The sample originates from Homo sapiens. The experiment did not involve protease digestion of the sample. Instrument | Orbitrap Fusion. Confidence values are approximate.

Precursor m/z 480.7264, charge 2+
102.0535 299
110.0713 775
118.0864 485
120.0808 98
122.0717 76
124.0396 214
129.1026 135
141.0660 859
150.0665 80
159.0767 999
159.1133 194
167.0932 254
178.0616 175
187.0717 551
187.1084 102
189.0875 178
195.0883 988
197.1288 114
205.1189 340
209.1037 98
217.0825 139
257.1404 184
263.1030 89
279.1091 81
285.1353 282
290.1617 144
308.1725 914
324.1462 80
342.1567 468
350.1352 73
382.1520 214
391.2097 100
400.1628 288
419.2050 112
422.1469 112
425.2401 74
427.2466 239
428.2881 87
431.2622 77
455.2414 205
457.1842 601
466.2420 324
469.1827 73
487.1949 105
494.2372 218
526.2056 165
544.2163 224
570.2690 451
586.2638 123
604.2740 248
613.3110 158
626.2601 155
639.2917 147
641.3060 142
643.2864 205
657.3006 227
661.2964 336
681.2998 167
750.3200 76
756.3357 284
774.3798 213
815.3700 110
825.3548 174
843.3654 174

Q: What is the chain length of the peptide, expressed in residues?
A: Peptide length = 9 residues.

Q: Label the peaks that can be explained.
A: 159.0767: a(2), 308.1725: int IGH, 110.0713: imm H, 457.1842: int GHFD, 187.0717: b(2), 118.0864: y(1), 342.1567: int GHF, 205.1189: y(2), 661.2964: y(6), 466.2420: a(5), 400.1628: int HFD, 756.3357: b(7), 604.2740: y(5), 494.2372: b(5), 774.3798: y(7), 455.2414: int IGHF, 643.2864: y(6)-18, 825.3548: b(8)-18, 843.3654: b(8), 613.3110: a(6), 641.3060: b(6), 586.2638: y(5)-18, 815.3700: a(8), 487.1949: int HFDS, 187.1084: y(2)-18, 120.0808: imm F, 350.1352: int FDS

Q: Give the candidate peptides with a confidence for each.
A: GEIGHFDSV (99%)

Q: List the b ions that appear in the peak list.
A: b2, b5, b6, b7 and b8.